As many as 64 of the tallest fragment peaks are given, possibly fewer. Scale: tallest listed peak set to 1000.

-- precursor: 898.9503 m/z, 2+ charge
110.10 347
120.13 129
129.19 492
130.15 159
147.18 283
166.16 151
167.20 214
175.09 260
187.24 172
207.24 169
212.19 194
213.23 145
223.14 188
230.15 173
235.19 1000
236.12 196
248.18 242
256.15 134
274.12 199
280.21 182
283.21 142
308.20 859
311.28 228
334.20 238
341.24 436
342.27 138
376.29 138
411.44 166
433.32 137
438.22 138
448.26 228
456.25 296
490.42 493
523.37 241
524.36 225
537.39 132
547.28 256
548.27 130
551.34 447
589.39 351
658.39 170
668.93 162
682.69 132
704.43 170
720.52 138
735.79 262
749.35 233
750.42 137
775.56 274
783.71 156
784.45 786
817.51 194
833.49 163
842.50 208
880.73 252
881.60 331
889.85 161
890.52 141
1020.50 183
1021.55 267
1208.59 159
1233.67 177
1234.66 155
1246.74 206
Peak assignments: 147.18 y1+ +K | 248.18 y2+ +T | 376.29 y4+ +GA | 433.32 y5+ +G | 490.42 y6+ +G | 589.39 y7+ +V | 704.43 y8+ +D | 817.51 y9+ +L | 1246.74 y13+ | 842.50 y17++ | 308.20 b2+ +LH(+57.02) | 551.34 b5+ +GGE | 833.49 b8+ +PAN | 1208.59 b11+ +FLD | 775.56 b16++ | 129.19 y1-H2O+ | 280.21 a2+ | 523.37 a5+ | 120.13 immonium F
Top candidate: LH(+57.02)GGEPANFLDVGGGATK (confidence 70%)
Neutral mass: 1795.886 Da

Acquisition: The sample analysed here came from Salmonella phage SPN3US. Sample details: material: cells; medium: M9CA medium with glucose. The protein sample was treated with trypsin for digestion. The measurements were made on Orbitrap Fusion Lumos. Fragments were measured at unit resolution, so match them within 0.5 m/z.